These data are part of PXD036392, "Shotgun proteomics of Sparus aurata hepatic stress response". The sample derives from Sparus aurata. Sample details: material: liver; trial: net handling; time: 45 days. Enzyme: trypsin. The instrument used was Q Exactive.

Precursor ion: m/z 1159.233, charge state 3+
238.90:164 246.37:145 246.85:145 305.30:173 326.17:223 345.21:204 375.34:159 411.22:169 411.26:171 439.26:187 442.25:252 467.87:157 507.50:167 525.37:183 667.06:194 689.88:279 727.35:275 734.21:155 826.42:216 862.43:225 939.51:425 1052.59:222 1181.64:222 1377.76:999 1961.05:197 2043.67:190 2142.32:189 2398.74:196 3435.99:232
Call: VGTTENIFVEC(cam)QDYTGGNIPVEIIVMNHPTK 0.90
PTMs: carbamidomethylation on C11; Elemental formula: C152H239N39O50S2; Monoisotopic mass: 3474.6799 Da; Share of listed intensity explained: 45%; Bonds covered: 8 of 30; Taxon: Sparus aurata
Identified fragments:
* 1377.76 = y_12+
* 939.51 = y_8+
* 727.35 = y_6+
* 862.43 = b_8+
* 326.17 = internal PVE
* 1052.59 = y_9+
* 1181.64 = y_10+
* 826.42 = y_7+
* 345.21 = y_3+